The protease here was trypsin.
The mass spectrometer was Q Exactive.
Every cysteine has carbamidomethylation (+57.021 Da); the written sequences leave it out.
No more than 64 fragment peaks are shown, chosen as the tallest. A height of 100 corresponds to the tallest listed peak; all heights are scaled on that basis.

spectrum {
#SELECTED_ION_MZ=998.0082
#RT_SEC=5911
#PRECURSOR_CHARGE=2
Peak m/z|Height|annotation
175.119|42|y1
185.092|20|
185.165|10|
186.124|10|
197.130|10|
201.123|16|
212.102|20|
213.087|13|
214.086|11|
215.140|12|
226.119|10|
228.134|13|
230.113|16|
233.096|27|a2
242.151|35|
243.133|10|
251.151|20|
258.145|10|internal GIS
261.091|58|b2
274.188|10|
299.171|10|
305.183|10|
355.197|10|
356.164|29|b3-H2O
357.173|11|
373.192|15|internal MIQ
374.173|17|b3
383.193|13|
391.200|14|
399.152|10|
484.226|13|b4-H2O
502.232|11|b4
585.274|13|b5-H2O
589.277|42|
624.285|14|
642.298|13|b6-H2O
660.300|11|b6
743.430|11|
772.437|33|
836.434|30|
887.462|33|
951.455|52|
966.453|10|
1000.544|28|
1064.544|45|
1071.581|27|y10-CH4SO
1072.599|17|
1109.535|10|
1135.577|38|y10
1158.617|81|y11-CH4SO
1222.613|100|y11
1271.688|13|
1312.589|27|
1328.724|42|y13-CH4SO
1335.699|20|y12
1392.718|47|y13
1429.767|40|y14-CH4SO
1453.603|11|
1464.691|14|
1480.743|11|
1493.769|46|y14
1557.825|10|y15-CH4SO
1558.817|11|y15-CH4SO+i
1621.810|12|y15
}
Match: EMIQTGISTIDVM(+15.99)NSIAR (confidence 90%)
Error: +10.3 ppm
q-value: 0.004
Peptide ends: one end was not made by the enzyme